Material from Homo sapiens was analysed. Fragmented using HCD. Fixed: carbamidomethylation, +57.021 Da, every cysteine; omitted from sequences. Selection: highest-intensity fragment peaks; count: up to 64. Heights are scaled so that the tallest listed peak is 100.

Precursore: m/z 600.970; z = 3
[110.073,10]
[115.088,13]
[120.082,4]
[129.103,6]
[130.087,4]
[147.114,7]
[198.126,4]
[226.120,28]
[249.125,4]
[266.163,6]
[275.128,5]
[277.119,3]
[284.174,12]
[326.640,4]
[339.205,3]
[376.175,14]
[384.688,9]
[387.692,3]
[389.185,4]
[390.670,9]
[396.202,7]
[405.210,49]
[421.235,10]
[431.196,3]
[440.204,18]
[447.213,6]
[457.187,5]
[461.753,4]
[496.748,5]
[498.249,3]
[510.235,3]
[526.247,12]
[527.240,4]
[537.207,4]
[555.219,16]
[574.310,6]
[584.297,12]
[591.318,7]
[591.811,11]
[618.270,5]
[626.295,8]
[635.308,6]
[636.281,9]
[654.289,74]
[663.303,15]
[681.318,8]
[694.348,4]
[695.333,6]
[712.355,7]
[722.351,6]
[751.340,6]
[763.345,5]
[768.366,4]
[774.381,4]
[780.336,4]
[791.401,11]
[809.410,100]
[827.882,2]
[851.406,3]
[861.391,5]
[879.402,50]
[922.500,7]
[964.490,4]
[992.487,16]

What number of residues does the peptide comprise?
Residue count: 16.

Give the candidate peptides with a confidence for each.
GSGSHEVPQLPQYHHK
Estimated confidence: 99%
Also possible: none found

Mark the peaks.
| m/z | ion |
|---|---|
| 809.410 | y6 |
| 654.289 | b7 |
| 879.402 | b9 |
| 405.210 | y6++ |
| 226.120 | int. PQ |
| 440.204 | b9++ |
| 555.219 | b6 |
| 992.487 | b10 |
| 663.303 | int. PQYHH |
| 376.175 | b8++ |
| 284.174 | y2 |
| 526.247 | int. PQYH |
| 584.297 | y4 |
| 791.401 | y13-H2O++ |
| 110.073 | imm. H |
| 421.235 | y3 |
| 636.281 | b7-H2O |
| 626.295 | a7 |
| 922.500 | y7 |
| 712.355 | y5 |
| 147.114 | y1 |
| 266.163 | y2-H2O |
| 751.340 | b8 |
| 129.103 | y1-H2O |
| 574.310 | y9++ |
| 695.333 | y5-NH3 |
| 275.128 | int. HH |
| 496.748 | b10++ |
| 861.391 | b9-H2O |
| 389.185 | int. PQY |
| 130.087 | y1-NH3 |
| 964.490 | a10 |
| 198.126 | int. PQ-CO |
| 537.207 | b6-H2O |
| 461.753 | y7++ |
| 431.196 | b9-H2O++ |
| 339.205 | int. PQL |
| 851.406 | a9 |

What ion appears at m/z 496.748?
m/z 496.748 is identified as b10++, representing the first 10 residues (GSGSHEVPQL), charge 2+.

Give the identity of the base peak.
m/z 809.410, ion y6, the last 6 residues (PQYHHK), charge 1+.